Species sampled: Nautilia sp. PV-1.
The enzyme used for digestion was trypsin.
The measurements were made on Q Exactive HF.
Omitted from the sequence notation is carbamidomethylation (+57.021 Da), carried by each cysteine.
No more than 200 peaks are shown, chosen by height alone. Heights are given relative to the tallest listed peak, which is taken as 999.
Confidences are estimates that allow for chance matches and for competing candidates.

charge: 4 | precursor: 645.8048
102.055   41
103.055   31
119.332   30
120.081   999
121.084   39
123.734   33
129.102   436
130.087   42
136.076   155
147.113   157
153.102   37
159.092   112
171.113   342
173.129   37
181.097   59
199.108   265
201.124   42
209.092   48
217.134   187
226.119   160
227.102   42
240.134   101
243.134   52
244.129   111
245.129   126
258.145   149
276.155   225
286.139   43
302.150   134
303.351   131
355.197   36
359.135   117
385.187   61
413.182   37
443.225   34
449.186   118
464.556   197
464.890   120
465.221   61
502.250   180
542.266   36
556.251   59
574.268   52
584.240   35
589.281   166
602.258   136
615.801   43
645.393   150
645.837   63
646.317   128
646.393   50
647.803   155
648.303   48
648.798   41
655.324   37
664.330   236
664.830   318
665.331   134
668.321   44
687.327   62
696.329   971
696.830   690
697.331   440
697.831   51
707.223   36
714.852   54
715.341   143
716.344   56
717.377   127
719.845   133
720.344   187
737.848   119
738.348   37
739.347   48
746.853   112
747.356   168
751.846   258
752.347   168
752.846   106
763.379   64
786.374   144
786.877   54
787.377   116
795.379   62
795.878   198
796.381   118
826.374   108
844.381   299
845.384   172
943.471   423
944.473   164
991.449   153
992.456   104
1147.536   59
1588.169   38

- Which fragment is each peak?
  y1 +K 147.11, y2 +E 276.16, y4 +PE 502.25, y5 +S 589.28, y6 +K 717.38, y8 +PE 943.47, y10 +GM[+15.9949] 1147.54, y10(2+) 574.27, y11(2+) +F 647.80, y12(2+) +P 696.33, y12(3+) 464.56, y13(2+) +T 746.85, y14(2+) +P 795.38, b2 +DK 244.13, b5 +WGD 602.26, b6 +I 715.34, b7 +E 844.38, b8 +F 991.45, y1-H2O 129.10, y1-NH3 130.09, y2-H2O 258.15, y5-H2O(2+) 286.14, y10-CH4SO(2+) 542.27, y11-CH4SO(2+) 615.80, y12-CH4SO(2+) 664.33, y12-H2O(2+) 687.33, y13-CH4SO(2+) 714.85, y13-H2O(2+) 737.85, y14-CH4SO(2+) 763.38, y14-H2O(2+) 786.37, b2-H2O 226.12, b2-NH3 227.10, b3-NH3 413.18, b5-H2O 584.24, b7-H2O 826.37, internal-PT-CO 171.11, internal-PT-H2O 181.10, internal-PT 199.11, internal-FP-CO 217.13, internal-IE 243.13, internal-FP 245.13, internal-PFG 302.15, internal-PEK 355.20, internal-WGD 359.14, internal-PFGM[+15.9949] 449.19, internal-PEKSPE 668.32, immonium E 102.06, immonium F 120.08, immonium W 159.09, immonium F isotope 121.08, y12(3+) isotope 464.89, y12(3+) 2nd isotope 465.22, y11(2+) isotope 648.30, y12-CH4SO(2+) isotope 664.83, y12-CH4SO(2+) 2nd isotope 665.33, y12(2+) isotope 696.83, y12(2+) 2nd isotope 697.33, y12(2+) 3rd isotope 697.83, b6 isotope 716.34, y13-H2O(2+) isotope 738.35, y13(2+) isotope 747.36, y14-H2O(2+) isotope 786.88, b7 isotope 845.38, y8 isotope 944.47, b8 isotope 992.46

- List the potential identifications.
  DKWGDIEFPTPFGM[+15.9949]PEKSPEEK (confidence 99%)

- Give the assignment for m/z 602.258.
  The ion b5 gives the peak at m/z 602.258; it corresponds to the first 5 residues (DKWGD), charge 1+.

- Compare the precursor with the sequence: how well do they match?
  With a calculated m/z of 645.8045, the error comes to +0.4 ppm.

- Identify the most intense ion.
  The peak at m/z 120.081 comes from immonium F, that is, the immonium ion of phenylalanine.

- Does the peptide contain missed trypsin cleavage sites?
  2 (after K2 and K17).